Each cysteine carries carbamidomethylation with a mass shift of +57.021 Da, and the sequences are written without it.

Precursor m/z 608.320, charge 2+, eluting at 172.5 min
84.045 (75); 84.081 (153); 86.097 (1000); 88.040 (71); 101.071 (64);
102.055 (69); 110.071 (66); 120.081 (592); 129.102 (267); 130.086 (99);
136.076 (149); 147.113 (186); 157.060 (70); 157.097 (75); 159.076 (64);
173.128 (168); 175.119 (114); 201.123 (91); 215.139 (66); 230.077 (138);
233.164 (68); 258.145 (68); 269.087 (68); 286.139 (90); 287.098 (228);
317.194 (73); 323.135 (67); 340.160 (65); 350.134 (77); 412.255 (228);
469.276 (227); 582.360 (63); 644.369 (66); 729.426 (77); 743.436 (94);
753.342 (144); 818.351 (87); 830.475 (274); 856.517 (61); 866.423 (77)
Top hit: DNGVTFIGPPAK
Chance of being right: 99%
Intensity explained: 68% | Bonds covered: 8 of 11 | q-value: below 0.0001 | Source protein: Propionyl-CoA carboxylase alpha chain, mitochondrial (TRIADDRAFT_49717, B3RM07) | Residues the ladder does not order: D1-N2, P9-A11
Marked peaks:
  147.11 y1
  412.26 y4
  469.28 y5
  582.36 y6
  729.43 y7
  830.48 y8
  230.08 b2
  287.10 b3
  129.10 y1-H2O
  130.09 y1-NH3
  201.12 y2-NH3
  269.09 b3-H2O
  88.04 a1
  157.10 internal GV
  258.15 internal GVT
  84.08 K-NH3 immonium
  86.10 L/I immonium
  120.08 F immonium

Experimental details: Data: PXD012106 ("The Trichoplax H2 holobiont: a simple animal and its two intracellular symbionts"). The biological source of the sample is Trichoplax sp. H2. Sample conditions: material: whole animals. Enzyme used for proteolysis: trypsin. Fragmentation by HCD; spectra measured on Q Exactive.